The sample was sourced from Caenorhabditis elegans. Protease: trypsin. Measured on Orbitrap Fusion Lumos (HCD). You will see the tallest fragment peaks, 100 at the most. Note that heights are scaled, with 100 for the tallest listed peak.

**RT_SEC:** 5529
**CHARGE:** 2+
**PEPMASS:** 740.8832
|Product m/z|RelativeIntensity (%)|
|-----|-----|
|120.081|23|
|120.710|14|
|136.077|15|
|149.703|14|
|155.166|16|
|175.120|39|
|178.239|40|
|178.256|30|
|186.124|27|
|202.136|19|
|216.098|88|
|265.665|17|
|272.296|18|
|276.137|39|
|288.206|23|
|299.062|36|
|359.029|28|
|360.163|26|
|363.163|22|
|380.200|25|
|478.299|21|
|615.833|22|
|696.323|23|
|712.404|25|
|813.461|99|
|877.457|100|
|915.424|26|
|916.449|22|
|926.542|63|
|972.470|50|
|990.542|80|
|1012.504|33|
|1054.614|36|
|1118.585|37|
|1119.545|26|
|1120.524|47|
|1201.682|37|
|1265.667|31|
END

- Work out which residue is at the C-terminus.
  R = arginine.

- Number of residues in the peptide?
  12 residues in total.

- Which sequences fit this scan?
  TNFQITM(ox)QNVLR (0.99)

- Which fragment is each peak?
  175.120 y1 +R
288.206 y2 +L
877.457 y7
990.542 y8 +I
1118.585 y9 +Q
1265.667 y10 +F
216.098 b2 +TN
363.163 b3 +F
380.200 y6-NH3^2
813.461 y7-CH4SO
926.542 y8-CH4SO
916.449 b8-CH4SO
120.081 imm(F)

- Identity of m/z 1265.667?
  Identity of m/z 1265.667: y10 - the last 10 residues (FQITMQNVLR), charge 1+.

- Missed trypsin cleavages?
  No missed sites.